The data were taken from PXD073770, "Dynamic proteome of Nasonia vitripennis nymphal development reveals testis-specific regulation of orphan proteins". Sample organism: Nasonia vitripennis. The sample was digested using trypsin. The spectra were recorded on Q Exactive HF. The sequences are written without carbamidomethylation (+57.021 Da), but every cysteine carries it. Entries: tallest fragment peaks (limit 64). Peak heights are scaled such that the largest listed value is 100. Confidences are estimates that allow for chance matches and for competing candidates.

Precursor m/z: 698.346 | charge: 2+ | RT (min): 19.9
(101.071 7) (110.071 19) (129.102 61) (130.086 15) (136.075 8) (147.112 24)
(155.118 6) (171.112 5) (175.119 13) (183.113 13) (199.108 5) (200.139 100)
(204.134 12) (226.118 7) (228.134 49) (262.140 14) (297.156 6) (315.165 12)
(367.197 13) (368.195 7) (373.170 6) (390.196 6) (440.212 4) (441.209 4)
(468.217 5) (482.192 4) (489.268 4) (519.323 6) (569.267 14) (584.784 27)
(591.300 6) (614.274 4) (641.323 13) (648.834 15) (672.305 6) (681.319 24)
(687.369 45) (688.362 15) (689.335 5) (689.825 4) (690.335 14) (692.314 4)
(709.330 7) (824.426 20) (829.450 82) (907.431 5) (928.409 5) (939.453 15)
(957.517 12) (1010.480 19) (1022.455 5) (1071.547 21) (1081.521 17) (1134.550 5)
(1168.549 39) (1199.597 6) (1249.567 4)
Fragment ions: 147.112 y1 +K; 262.140 y2 +D; 390.196 y3 +Q; 489.268 y4 +V; 687.369 y6 +PT; 824.426 y7 +H; 939.453 y8 +D; 1010.480 y9 +A; 1081.521 y10 +A; 1168.549 y11 +S; 584.784 y11++; 641.323 y12++ +L; 228.134 b2 +NL; 315.165 b3 +S; 709.330 b7; 907.431 b9 +PT; 1134.550 b11 +VQ; 1249.567 b12 +D; 129.102 y1-H2O; 130.086 y1-NH3; 373.170 y3-NH3; 297.156 b3-H2O; 368.195 b4-H2O; 440.212 b5-NH3; 200.139 a2; 689.335 prec-H2O++; 689.825 prec-NH3++; 171.112 internal PT-CO; 199.108 internal PT; 101.071 Q immonium; 110.071 H immonium
Top hit: NLSAADHPTVQDK
Confidence in the match: very strong
Modified residues: none
Molecular formula: C58H94N18O22
Matched intensity: 64%
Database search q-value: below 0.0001
Protein's organism: Nasonia vitripennis
Observed mass: 1394.677 Da